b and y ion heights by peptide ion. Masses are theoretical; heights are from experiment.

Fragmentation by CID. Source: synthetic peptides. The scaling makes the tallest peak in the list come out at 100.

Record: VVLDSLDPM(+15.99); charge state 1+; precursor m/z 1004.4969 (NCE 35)
    378.133 <6> "y3"
    427.255 <4> "b4"
    491.217 <1> "y4"
    514.287 <7> "b5"
    578.249 <3> "y5"
    627.371 <12> "b6"
    693.276 <6> "y6"
    742.398 <100> "b7"
    806.360 <6> "y7"
    839.451 <2> "b8"
    905.428 <2> "y8"

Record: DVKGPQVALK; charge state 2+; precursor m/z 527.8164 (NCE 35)
    215.103 <2> "b2"
    260.197 <3> "y2"
    331.234 <4> "y3"
    343.198 <3> "b3"
    356.721 <2> "y7++"
    362.703 <1> "b7++"
    398.222 <2> "b8++"
    400.219 <6> "b4"
    420.769 <100> "y8++"
    430.302 <2> "y4"
    470.303 <96> "y9++"
    497.272 <1> "b5"
    625.330 <1> "b6"
    655.414 <15> "y6"
    712.435 <85> "y7"
    724.399 <3> "b7"
    795.436 <4> "b8"
    840.530 <12> "y8"
    908.520 <7> "b9"

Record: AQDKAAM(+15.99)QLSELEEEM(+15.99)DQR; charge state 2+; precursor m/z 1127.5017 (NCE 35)
    418.204 <9> "y3"
    443.225 <12> "b4"
    514.262 <24> "b5"
    565.240 <12> "y4"
    585.299 <29> "b6"
    595.280 <6> "b11++"
    597.751 <9> "y9++"
    651.822 <9> "b12++"
    694.282 <35> "y5"
    697.809 <6> "y11++"
    732.334 <15> "b7"
    761.838 <12> "y12++"
    780.864 <3> "b14++"
    823.325 <53> "y6"
    835.356 <6> "y13++"
    845.385 <6> "b15++"
    860.393 <9> "b8"
    870.874 <9> "y14++"
    906.393 <9> "y15++"
    952.368 <53> "y7"
    970.440 <74> "y16++"
    973.477 <35> "b9"
    976.417 <6> "b17++"
    1027.954 <62> "y17++"
    1040.446 <6> "b18++"
    1060.509 <26> "b10"
    1065.452 <62> "y8"
    1091.983 <32> "y18++"
    1189.552 <24> "b11"
    1194.494 <35> "y9"
    1281.526 <100> "y10"
    1302.636 <35> "b12"
    1394.610 <26> "y11"
    1431.678 <44> "b13"
    1522.669 <21> "y12"
    1560.721 <41> "b14"
    1669.704 <21> "y13"
    1689.764 <21> "b15"
    1740.741 <29> "y14"
    1811.779 <35> "y15"
    1836.799 <6> "b16"
    1951.826 <82> "b17"

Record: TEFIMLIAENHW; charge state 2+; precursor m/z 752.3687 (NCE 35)
    231.098 <1> "b2"
    378.166 <3> "b3"
    456.199 <2> "y3"
    491.250 <3> "b4"
    563.789 <4> "y9++"
    585.242 <14> "y4"
    622.291 <5> "b5"
    637.324 <9> "y10++"
    650.324 <3> "b11++"
    656.279 <23> "y5"
    701.845 <6> "y11++"
    735.375 <100> "b6"
    769.363 <12> "y6"
    848.459 <10> "b7"
    882.447 <8> "y7"
    919.496 <7> "b8"
    1013.487 <9> "y8"
    1048.538 <1> "b9"
    1126.571 <2> "y9"
    1273.640 <4> "y10"
    1299.640 <2> "b11"

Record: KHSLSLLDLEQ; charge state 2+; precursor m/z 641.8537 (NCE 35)
    266.161 <8> "b2"
    276.119 <9> "y2"
    277.158 <2> "b5++"
    353.193 <8> "b3"
    389.203 <9> "y3"
    390.242 <3> "b7++"
    447.756 <8> "b8++"
    466.277 <11> "b4"
    504.230 <27> "y4"
    553.309 <10> "b5"
    568.819 <84> "b10++"
    577.806 <12> "y10++"
    617.314 <15> "y5"
    666.393 <18> "b6"
    730.398 <9> "y6"
    779.477 <45> "b7"
    817.430 <12> "y7"
    894.504 <44> "b8"
    930.514 <4> "y8"
    1007.588 <55> "b9"
    1017.546 <8> "y9"
    1136.631 <100> "b10"
    1154.605 <15> "y10"

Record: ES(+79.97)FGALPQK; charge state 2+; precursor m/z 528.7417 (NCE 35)
    243.158 <2> "y4++"
    275.171 <2> "y2"
    297.048 <1> "b2"
    372.224 <100> "y3"
    380.721 <2> "y7++"
    444.117 <2> "b3"
    485.308 <50> "y4"
    501.138 <9> "b4"
    556.345 <4> "y5"
    572.175 <1> "b5"
    613.367 <9> "y6"
    685.259 <1> "b6"
    760.435 <3> "y7"
    910.371 <2> "b8"